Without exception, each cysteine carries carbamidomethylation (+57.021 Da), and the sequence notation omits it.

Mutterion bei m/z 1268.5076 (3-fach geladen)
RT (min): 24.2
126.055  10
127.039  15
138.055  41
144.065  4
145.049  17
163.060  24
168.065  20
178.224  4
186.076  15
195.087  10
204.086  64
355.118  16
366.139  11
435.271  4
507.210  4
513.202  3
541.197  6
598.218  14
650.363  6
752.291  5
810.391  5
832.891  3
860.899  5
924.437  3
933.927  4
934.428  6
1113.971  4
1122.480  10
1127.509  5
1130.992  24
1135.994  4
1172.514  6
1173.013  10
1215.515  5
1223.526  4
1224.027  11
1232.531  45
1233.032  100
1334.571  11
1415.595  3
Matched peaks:
ion	m/z
y3+ +FLR	435.271
y5+ +SQ	650.363
y6+ +C	810.391
y7+ +N	924.437
y15++	860.899
b2+ +GH	195.087
b3+ +C	355.118
b4+ +W	541.197
b5+ +G	598.218
b7+ +PG	752.291
a4+	513.202
ox HexNAc fragment	138.055
ox HexNAc fragment	144.065
ox HexNAc-2H2O	168.065
ox HexNAc-H2O	186.076
ox HexNAc	204.086
ox HexHexNAc	366.139
Y0++	1130.992
Y1++	1232.531
Y1++ isotope	1233.032
Leading candidate: GHCWGPGPTQCVN[+1540.5285]CSQFLR via the M+2 peak 0.90
PTMs: an N-glycan of composition HexNAc2Hex7 on N13
Molecular formula: C153H237N33O73S3
Calculated monoisotopic mass: 3800.5010 Da
Backbone bonds with an ion: 9 of 18
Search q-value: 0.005
Protein: Receptor tyrosine-protein kinase erbB-2 (ERBB2, P04626)
Residues: 518-536
Species: Homo sapiens
Neutral mass: 3802.501 Da (M+2 peak)
Residues whose order the peaks leave open: G1-H2, P6-G7, P8-V12, S15-Q16, F17-R19

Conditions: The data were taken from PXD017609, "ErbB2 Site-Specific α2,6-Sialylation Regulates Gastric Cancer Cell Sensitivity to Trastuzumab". The biological material was derived from Homo sapiens. Conditions of this sample: material: ErbB2 immunoprecipitate, gel band. The enzyme used for digestion was trypsin. Precursors were fragmented using HCD; instrument: Orbitrap Fusion.